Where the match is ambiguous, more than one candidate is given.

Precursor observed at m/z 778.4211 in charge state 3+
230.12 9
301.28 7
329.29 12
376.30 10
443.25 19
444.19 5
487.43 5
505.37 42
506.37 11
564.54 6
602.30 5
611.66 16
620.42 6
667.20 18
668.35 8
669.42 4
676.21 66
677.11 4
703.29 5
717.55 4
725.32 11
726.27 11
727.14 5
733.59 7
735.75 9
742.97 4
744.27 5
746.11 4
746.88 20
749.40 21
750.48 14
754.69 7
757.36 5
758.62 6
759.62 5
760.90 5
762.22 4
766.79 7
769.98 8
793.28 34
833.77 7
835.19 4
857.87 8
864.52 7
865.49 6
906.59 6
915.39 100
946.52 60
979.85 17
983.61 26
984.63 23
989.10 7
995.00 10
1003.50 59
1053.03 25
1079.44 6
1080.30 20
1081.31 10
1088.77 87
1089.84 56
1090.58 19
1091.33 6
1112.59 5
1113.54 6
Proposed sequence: [TMT6plex]-VNPQISDEK[TMT6plex]DEDEK[TMT6plex]
P(correct): 0.99
Molecular formula: C91[13C]12H168N21[15N]3O36; Theoretical neutral mass: 2332.2367 Da; Bonds covered: 10 of 13; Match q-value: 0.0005; Protein's organism: Homo sapiens; Neutral mass: 2332.241 Da; Order taken from the database: P3-S6
What each peak is:
y1 376.30
y2 505.37
y3 620.42
y4 749.40
y5 864.52
y6 2+ 611.66
y7 2+ 676.21
y8 2+ 733.59
y13 2+ 1003.50
b1 329.29
b2 443.25
b7 983.61
b8 1112.59
b9 2+ 735.75
b10 2+ 793.28
b12 2+ 915.39
b13 2+ 979.85
y2-H2O 487.43
a1 301.28
b2 M+1 444.19
y2 M+1 506.37

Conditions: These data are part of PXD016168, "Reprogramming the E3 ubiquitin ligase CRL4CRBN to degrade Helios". Species of origin: Homo sapiens. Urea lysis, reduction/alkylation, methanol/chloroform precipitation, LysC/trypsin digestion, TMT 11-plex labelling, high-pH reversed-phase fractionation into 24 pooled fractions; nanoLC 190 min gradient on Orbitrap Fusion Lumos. Sample conditions: run type: fraction series; strain: Jurkat; material: cells; health: T-cell acute lymphoblastic leukemia cell line; time: 4 hours; tmt channels: vehicle (DMSO) x3, ALV1 1 µM, ALV2 1 µM; fraction: 8. Proteolysis: trypsin. Spectra were recorded on Orbitrap Fusion Lumos using CID fragmentation. Fragments were measured at unit resolution, so match them within 0.5 m/z.